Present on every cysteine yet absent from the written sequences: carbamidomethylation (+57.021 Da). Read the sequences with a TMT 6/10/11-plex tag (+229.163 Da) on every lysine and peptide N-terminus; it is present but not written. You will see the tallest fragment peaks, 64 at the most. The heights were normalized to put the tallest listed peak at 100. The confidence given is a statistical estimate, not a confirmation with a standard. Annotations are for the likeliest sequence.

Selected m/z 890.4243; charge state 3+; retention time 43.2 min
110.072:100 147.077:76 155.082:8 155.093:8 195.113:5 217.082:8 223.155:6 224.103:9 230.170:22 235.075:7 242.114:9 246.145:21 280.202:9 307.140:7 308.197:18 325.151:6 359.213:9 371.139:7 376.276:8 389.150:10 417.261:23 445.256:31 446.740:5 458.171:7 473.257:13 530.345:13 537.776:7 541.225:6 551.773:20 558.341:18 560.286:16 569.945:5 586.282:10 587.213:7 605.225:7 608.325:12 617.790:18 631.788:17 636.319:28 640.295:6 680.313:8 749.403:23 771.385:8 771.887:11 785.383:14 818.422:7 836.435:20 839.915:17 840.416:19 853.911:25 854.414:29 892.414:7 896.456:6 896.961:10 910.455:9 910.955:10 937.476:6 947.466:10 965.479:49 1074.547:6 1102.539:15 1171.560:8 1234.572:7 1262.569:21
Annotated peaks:
ion	m/z
y1	147.077
y2	246.145
b1	359.213
b2	473.257
b3	636.319
b4	749.403
b5	836.435
b6	965.479
b7	1102.539
b7 2+	551.773
b8	1262.569
b8 2+	631.788
b9 2+	680.313
b11 2+	785.383
b12 2+	853.911
b13 2+	910.455
b5-H2O	818.422
b6-H2O	947.466
a2	445.256
a3	608.325
a7	1074.547
a8	1234.572
int PP	195.113
int SE	217.082
int PPL	308.197
int P[+15.9949]GSM	389.150
int PPLHI	558.341
int P[+15.9949]GSMSE	605.225
immonium H	110.072
tag ion	230.170
b12 2+ M+1	854.414
b13 2+ M+1	910.955
Best candidate: ENYLSEHCPPLHIP[+15.9949]GSMSEVQ
Reliability: fair
Also possible: ENYLSEHCPPLHIPGSM[+15.9949]SEVQ (speculative)
Protein match: Troponin I, fast skeletal muscle (Tnni2, P13412)
Organism: Mus musculus

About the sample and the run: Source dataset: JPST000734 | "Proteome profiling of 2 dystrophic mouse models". Organism: Mus musculus. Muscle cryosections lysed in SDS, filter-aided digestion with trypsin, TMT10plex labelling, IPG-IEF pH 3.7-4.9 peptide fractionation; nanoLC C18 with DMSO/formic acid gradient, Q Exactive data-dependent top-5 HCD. Sample conditions: strain: C57BL/6 background; material: tibialis anterior muscle; health: mixed: healthy and Duchenne muscular dystrophy models; time: 16 weeks of age; multiplexed genotypes: wild type, mdx, mdx52 (3 mice each); fraction: IEF fraction 61. Proteolysis: trypsin. Measured on Q Exactive (HCD).